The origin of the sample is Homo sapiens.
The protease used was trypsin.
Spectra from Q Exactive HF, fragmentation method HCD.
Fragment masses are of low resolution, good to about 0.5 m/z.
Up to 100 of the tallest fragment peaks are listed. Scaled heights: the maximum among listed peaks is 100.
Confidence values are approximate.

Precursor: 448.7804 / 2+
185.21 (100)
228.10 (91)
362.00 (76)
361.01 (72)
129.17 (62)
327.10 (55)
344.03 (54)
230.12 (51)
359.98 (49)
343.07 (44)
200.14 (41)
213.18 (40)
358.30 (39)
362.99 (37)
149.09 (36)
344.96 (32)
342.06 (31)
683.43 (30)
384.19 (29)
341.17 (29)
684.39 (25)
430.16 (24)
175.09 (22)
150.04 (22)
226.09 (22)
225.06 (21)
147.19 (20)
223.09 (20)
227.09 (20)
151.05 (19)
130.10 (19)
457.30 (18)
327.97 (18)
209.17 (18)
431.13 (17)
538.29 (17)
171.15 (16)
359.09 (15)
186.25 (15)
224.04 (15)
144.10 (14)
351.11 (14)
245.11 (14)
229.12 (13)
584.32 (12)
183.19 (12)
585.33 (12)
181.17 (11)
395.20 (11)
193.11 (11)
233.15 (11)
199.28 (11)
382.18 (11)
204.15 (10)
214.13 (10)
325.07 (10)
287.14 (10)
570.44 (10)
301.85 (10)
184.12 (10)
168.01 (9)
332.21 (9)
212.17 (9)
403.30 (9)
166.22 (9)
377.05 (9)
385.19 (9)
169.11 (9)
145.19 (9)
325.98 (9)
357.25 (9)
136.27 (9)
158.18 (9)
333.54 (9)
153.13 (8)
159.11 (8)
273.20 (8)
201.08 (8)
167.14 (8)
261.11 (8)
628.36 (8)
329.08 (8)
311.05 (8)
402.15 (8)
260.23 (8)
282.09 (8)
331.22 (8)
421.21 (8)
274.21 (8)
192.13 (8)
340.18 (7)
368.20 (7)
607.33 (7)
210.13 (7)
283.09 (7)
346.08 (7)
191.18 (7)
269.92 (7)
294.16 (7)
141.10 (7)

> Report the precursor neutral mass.
The calculation (m/z − 1.00728) × 2 returns 895.546 Da.

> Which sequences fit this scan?
VLNIVKPN (very likely, 95%)

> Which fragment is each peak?
185.21 a2, 213.18 b2, 230.12 y2, 327.10 b3, 340.18 y3-H2O, 341.17 y3-NH3, 358.30 y3, 457.30 y4, 570.44 y5, 684.39 y6